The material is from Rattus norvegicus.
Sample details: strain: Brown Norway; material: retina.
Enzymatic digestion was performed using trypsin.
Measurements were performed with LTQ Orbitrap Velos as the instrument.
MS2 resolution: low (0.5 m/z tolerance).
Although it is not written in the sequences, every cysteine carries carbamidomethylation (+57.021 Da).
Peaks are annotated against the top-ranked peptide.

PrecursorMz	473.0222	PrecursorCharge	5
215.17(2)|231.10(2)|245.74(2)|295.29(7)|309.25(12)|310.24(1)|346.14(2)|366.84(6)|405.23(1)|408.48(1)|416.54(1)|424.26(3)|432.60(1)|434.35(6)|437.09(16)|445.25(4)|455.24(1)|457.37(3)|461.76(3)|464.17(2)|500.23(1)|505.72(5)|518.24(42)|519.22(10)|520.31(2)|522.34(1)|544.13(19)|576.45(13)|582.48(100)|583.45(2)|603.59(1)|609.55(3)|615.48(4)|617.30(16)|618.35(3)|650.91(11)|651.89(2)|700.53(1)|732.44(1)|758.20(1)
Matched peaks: 650.91 -> y11++, 434.35 -> y11+++, 505.72 -> y13+++ +DV, 544.13 -> y14+++ +D, 582.48 -> y15+++ +D, 518.24 -> b4, 617.30 -> b5 +V, 309.25 -> b5++, 366.84 -> b6++ +D, 424.26 -> b7++ +D, 576.45 -> y15-H2O+++, 519.22 -> b4 isotope, 618.35 -> b5 isotope
Interpretation: KM(+15.99)EIVDDDVPSFHAHGYQEK
Certainty: 0.90
Modifications: oxidation on M2; Elemental formula: C103H153N27O35S; Precursor mass error: +0.1 ppm; Source protein: Beta-crystallin B2 (Crybb2, P62697); Protein positions: 121-140; Protein's organism: Rattus norvegicus; Measured neutral mass: 2360.075 Da; Stretches of unproven order: K1-I4, D8-V9, P10-K20